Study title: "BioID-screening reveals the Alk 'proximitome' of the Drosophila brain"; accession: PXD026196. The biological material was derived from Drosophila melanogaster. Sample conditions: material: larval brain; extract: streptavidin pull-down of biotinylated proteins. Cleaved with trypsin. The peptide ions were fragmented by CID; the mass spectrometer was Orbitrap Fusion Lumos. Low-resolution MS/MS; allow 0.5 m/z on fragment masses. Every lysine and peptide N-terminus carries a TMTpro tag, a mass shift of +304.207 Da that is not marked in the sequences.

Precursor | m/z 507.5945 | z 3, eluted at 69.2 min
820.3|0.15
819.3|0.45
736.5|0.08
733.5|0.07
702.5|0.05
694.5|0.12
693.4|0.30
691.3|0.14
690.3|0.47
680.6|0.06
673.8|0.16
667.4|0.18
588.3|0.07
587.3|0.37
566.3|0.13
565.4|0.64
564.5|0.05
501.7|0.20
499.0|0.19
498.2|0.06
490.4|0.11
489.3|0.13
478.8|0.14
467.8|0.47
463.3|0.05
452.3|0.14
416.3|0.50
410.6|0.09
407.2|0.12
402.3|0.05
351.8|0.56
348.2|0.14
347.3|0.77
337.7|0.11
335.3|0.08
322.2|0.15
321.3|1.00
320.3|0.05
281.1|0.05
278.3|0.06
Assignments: 587.3 (y4+), 690.3 (y5+), 819.3 (y6+), 410.6 (y6++), 478.8 (y7++), 452.3 (b1+), 565.4 (b2+), 702.5 (b3+), 351.8 (b3++), 416.3 (b4++), 467.8 (b5++), 673.8 (b8++), 407.2 (b4-H2O++), 501.7 (precursor-H2O+++), 566.3 (b2+ isotope), 588.3 (y4+ isotope), 691.3 (y5+ isotope), 820.3 (y6+ isotope)
Match: FLHECPWER, confident
Molecular formula: C64[13C]7H102N16[15N]2O17S
Precursor error: +3.3 ppm
Protein: Pyruvate carboxylase (Pcb, Q0E9E2)
Protein positions: 637-645
Organism: Drosophila melanogaster